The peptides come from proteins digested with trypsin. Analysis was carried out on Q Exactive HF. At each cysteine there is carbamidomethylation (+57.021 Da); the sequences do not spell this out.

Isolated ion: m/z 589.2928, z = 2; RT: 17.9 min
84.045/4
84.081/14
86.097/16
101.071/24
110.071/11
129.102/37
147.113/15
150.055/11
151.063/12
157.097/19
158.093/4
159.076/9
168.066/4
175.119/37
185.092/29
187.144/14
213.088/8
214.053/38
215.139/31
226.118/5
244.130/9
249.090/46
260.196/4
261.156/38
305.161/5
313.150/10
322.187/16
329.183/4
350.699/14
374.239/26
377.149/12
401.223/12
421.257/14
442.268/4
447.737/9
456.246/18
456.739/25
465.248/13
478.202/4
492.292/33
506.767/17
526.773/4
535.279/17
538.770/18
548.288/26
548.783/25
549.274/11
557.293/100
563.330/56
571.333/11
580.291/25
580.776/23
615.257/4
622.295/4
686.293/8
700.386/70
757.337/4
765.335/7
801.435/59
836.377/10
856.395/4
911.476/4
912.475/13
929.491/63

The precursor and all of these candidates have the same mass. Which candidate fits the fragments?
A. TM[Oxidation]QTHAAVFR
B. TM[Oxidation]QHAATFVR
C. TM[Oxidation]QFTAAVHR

Option A.

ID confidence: 99%
Explained peaks: imm(Q-NH3) = 84.05, imm(Q) = 101.07, imm(H) = 110.07, y1-NH3 = 158.09, y1 = 175.12, b2-CH4SO = 185.09, b2 = 249.09, y2-NH3 = 305.16, b3-CH4SO = 313.15, y2 = 322.19, y6(2+) = 350.70, b3 = 377.15, y7(2+) = 401.22, y3 = 421.26, y8-H2O(2+) = 456.25, y8-NH3(2+) = 456.74, y8(2+) = 465.25, b4 = 478.20, y4 = 492.29, y9-CH4SO(2+) = 506.77, y9(2+) = 538.77, parent-CH4SO(2+) = 557.29, y5 = 563.33, parent-H2O(2+) = 580.29, parent-NH3(2+) = 580.78, b5 = 615.26, b6-CH4SO = 622.30, b6 = 686.29, y6 = 700.39, b7 = 757.34, y7 = 801.44, b8 = 856.40, y8-H2O = 911.48, y8-NH3 = 912.48, y8 = 929.49